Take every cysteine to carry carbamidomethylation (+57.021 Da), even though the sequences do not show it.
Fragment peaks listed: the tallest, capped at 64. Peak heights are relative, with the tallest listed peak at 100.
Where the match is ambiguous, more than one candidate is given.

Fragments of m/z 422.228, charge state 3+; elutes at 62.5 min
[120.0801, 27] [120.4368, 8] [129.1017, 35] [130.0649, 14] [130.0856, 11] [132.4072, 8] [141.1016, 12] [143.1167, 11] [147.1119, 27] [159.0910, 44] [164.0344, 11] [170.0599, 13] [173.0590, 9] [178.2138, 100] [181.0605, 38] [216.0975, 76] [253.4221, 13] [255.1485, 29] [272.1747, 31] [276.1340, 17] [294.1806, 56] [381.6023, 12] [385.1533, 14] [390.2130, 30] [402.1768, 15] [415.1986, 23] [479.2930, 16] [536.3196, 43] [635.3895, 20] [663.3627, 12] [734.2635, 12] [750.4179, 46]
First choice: SQWLDVK(gg)FK
Estimated probability: 0.99
Runners-up: nothing close
Modifications: a diglycine remnant of ubiquitin on K7; Monoisotopic mass: 1263.6612 Da; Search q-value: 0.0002; Observed mass: 1263.662 Da; Residues whose order the peaks leave open: S1-Q2
Assigned peaks:
- b2, 216.0975
- y2, 294.1806
- y5, 750.4179
- imm. W, 159.0910
- y3, 536.3196
- y1-H2O, 129.1017
- internal K(gg)F, 390.2130
- imm. F, 120.0801
- y1, 147.1119
- internal WLD, 415.1986
- y4, 635.3895
- b3, 402.1768
- b3-NH3, 385.1533
- y1-NH3, 130.0856

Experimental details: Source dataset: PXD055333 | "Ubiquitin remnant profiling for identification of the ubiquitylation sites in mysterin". Source species: Homo sapiens. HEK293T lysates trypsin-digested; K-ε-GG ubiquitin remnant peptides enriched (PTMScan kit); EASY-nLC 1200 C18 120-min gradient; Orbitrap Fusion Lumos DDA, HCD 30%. Sample details: strain: HEK293T; material: cells; genotype: mysterin ATPase mutant (K2426A/K2775A) overexpression; extract: K-ε-GG ubiquitin remnant peptide enrichment. Proteolysis: trypsin. MS instrument: Orbitrap Fusion Lumos | fragmentation: HCD.